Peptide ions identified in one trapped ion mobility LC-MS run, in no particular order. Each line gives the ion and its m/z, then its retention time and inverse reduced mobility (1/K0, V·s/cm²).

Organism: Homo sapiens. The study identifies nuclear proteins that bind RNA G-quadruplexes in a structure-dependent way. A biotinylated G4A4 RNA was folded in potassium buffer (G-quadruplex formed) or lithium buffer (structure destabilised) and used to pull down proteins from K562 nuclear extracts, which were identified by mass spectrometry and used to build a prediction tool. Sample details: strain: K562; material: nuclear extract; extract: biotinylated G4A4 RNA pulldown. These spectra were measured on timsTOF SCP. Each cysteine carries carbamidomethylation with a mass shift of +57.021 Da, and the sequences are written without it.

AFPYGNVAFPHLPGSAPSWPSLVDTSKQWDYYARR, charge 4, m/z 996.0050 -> 1/K0 1.061, RT 40.5 min
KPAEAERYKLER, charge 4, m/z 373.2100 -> 1/K0 0.699, RT 9.4 min
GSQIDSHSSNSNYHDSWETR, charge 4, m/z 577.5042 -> 1/K0 0.860, RT 14.2 min
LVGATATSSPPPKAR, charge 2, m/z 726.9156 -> 1/K0 1.013, RT 10.0 min
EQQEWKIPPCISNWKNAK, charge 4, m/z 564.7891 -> 1/K0 0.853, RT 27.6 min
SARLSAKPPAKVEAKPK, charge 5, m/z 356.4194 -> 1/K0 0.701, RT 7.4 min
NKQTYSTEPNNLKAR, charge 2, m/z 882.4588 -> 1/K0 1.030, RT 9.8 min
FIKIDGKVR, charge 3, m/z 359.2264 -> 1/K0 0.727, RT 14.5 min
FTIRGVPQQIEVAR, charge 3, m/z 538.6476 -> 1/K0 0.849, RT 25.3 min
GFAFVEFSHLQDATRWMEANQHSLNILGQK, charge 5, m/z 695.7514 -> 1/K0 0.877, RT 42.0 min
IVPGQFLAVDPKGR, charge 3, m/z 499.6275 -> 1/K0 0.821, RT 25.7 min
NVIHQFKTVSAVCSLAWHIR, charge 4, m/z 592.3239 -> 1/K0 0.880, RT 29.0 min
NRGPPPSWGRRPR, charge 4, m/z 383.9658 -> 1/K0 0.678, RT 9.0 min
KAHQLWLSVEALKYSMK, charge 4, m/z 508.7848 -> 1/K0 0.832, RT 28.6 min
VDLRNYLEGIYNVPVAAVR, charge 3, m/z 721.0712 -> 1/K0 0.953, RT 41.0 min
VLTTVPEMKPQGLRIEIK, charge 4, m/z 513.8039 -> 1/K0 0.813, RT 26.5 min
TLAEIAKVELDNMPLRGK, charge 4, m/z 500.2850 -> 1/K0 0.833, RT 32.4 min
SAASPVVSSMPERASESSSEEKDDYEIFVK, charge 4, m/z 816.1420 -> 1/K0 1.044, RT 25.7 min
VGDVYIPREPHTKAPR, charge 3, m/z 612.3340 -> 1/K0 0.872, RT 14.2 min
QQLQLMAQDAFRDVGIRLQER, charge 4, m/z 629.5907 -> 1/K0 0.856, RT 37.0 min
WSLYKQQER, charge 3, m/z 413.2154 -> 1/K0 0.701, RT 18.0 min
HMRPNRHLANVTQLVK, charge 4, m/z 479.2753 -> 1/K0 0.838, RT 14.1 min
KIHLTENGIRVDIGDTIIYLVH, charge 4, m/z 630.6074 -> 1/K0 0.811, RT 38.6 min
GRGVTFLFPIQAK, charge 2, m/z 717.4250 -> 1/K0 1.015, RT 31.1 min
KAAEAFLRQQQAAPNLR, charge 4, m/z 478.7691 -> 1/K0 0.800, RT 14.6 min
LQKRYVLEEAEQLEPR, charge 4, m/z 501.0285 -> 1/K0 0.783, RT 24.1 min
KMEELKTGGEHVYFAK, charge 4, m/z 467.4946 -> 1/K0 0.832, RT 16.3 min
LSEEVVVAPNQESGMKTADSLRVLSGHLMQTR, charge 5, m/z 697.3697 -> 1/K0 0.959, RT 31.4 min
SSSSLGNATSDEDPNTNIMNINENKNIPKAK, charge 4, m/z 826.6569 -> 1/K0 0.989, RT 21.1 min
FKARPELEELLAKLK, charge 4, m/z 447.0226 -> 1/K0 0.760, RT 31.7 min
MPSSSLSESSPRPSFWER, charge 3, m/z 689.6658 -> 1/K0 0.908, RT 25.0 min
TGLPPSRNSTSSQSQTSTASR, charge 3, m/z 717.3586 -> 1/K0 0.858, RT 8.6 min
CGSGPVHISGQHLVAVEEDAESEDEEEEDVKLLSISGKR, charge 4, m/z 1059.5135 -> 1/K0 1.153, RT 28.6 min
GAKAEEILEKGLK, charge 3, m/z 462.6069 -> 1/K0 0.767, RT 18.6 min
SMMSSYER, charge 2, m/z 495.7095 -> 1/K0 0.811, RT 16.5 min